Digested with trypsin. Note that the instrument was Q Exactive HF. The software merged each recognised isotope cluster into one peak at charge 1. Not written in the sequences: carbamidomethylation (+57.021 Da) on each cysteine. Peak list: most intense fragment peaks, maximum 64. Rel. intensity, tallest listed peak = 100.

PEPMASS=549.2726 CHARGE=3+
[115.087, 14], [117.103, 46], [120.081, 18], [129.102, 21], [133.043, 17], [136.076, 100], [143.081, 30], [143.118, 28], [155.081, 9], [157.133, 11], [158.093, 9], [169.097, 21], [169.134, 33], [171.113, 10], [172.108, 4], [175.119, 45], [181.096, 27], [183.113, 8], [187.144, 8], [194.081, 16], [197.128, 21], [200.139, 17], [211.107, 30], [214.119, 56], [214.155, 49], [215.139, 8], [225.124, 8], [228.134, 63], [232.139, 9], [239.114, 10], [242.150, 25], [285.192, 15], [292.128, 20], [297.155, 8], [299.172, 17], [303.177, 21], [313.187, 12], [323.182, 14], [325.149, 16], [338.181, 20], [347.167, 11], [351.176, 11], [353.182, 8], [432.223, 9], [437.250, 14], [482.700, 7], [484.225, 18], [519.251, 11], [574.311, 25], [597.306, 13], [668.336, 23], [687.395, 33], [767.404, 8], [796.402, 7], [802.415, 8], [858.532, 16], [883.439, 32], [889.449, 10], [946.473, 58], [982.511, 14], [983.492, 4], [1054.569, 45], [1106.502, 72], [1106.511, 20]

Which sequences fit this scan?
VQAAAVCGSDLHVYR
Match confidence: confident

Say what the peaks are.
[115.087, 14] unassigned, [117.103, 46] unassigned, [120.081, 18] unassigned, [129.102, 21] unassigned, [133.043, 17] immonium C(cam), [136.076, 100] immonium Y, [143.081, 30] unassigned, [143.118, 28] unassigned, [155.081, 9] unassigned, [157.133, 11] unassigned, [158.093, 9] y1-NH3+, [169.097, 21] unassigned, [169.134, 33] unassigned, [171.113, 10] unassigned, [172.108, 4] unassigned, [175.119, 45] y1+, [181.096, 27] unassigned, [183.113, 8] unassigned, [187.144, 8] unassigned, [194.081, 16] unassigned, [197.128, 21] unassigned, [200.139, 17] a2+, [211.107, 30] b2-NH3+, [214.119, 56] AAA internal, [214.155, 49] unassigned, [215.139, 8] unassigned, [225.124, 8] unassigned, [228.134, 63] b2+, [232.139, 9] unassigned, [239.114, 10] unassigned, [242.150, 25] AAV internal, [285.192, 15] unassigned, [292.128, 20] unassigned, [297.155, 8] unassigned, [299.172, 17] b3+, [303.177, 21] unassigned, [313.187, 12] AAAV internal, [323.182, 14] unassigned, [325.149, 16] unassigned, [338.181, 20] y2+, [347.167, 11] unassigned, [351.176, 11] unassigned, [353.182, 8] b4-NH3+, [432.223, 9] unassigned, [437.250, 14] y3+, [482.700, 7] unassigned, [484.225, 18] unassigned, [519.251, 11] unassigned, [574.311, 25] y4+, [597.306, 13] unassigned, [668.336, 23] unassigned, [687.395, 33] y5+, [767.404, 8] unassigned, [796.402, 7] unassigned, [802.415, 8] y6+, [858.532, 16] unassigned, [883.439, 32] unassigned, [889.449, 10] y7+, [946.473, 58] y8+, [982.511, 14] unassigned, [983.492, 4] unassigned, [1054.569, 45] unassigned, [1106.502, 72] y9+, [1106.511, 20] unassigned

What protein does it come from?
S-(Hydroxymethyl)glutathione dehydrogenase (BJF96_g5738, A0A2J8F637), residues 38 to 52.

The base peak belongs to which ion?
The m/z 136.076 peak is immonium Y, meaning the immonium ion of tyrosine.

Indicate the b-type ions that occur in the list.
b2 and b3.